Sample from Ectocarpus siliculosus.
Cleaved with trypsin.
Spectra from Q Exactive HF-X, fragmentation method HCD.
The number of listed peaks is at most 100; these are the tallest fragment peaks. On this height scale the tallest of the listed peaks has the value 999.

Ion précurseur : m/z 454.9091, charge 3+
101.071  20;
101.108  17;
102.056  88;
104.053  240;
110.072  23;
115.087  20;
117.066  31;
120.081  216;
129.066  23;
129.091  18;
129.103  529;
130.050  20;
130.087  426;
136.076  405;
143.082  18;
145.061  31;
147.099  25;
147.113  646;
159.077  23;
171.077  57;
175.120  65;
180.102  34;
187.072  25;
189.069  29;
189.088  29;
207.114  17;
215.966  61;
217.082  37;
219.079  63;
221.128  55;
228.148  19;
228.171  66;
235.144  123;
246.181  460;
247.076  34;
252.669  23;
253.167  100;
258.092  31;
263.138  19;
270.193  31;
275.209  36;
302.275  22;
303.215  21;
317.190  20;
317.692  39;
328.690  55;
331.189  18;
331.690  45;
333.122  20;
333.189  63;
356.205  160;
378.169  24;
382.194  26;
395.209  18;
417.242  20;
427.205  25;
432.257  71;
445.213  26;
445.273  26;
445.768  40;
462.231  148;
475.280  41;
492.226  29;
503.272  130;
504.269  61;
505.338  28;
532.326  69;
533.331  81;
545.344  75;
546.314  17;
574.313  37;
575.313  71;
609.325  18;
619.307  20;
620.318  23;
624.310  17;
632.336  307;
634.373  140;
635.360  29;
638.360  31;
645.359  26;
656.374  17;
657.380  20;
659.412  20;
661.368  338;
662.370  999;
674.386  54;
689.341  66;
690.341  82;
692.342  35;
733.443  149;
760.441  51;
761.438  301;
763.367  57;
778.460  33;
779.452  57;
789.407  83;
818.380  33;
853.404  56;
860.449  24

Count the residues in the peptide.
11 residues long.

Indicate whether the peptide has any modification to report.
No modifications to list.

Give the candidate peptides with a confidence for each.
1. RAQFADELERK [99%]

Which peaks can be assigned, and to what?
147.113 is y1; 303.215 is y2; 432.257 is y3; 545.344 is y4; 674.386 is y5; 789.407 is y6; 395.209 is y6++; 860.449 is y7; 504.269 is y8++; 228.148 is b2; 356.205 is b3; 503.272 is b4; 574.313 is b5; 689.341 is b6; 818.380 is b7; 129.103 is y1-H2O; 130.087 is y1-NH3; 656.374 is y5-H2O; 328.690 is y5-H2O++; 475.280 is a4; 546.314 is a5; 101.071 is immonium Q; 101.108 is immonium K; 102.056 is immonium E; 120.081 is immonium F

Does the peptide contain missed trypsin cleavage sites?
No cut occurred after R1 and R10, so the count is 2.

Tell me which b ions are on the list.
b2, b3, b4, b5, b6 and b7.